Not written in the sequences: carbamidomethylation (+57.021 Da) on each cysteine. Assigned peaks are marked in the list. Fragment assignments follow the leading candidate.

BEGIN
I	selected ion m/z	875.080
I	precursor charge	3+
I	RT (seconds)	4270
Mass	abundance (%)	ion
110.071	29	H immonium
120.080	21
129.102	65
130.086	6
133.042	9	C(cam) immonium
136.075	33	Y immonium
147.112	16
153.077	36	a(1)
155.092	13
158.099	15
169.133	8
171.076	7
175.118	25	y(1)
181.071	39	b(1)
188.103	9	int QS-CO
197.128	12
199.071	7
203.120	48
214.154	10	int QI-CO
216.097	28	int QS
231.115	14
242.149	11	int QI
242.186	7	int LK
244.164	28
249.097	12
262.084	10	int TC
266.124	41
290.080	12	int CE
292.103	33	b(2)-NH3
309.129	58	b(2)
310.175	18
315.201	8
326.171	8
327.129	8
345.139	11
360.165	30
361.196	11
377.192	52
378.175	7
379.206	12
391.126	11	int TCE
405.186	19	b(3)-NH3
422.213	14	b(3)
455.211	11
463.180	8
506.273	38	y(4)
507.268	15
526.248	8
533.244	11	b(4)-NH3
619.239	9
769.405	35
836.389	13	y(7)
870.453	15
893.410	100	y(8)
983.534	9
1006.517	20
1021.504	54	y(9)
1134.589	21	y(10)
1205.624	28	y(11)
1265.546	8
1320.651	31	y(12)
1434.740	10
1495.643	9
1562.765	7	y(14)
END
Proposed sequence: (+43.01)-HQIQSYTCEIDALKGTNDSLMR
Confidence: 99%
Modified residues: carbamylation on the N-terminus | Formula: C108H175N33O39S2 | Cleavages seen: 12 of 21 | Protein: Desmin (DES, P17661) | Position in protein: 326-347 | Organism: Homo sapiens | Residues the ladder does not order: Q4-C8, E9-I10, T16-D18, S19-M21

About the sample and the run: Source organism: Homo sapiens. Proteins were digested with trypsin. Tandem mass spectra were obtained by HCD.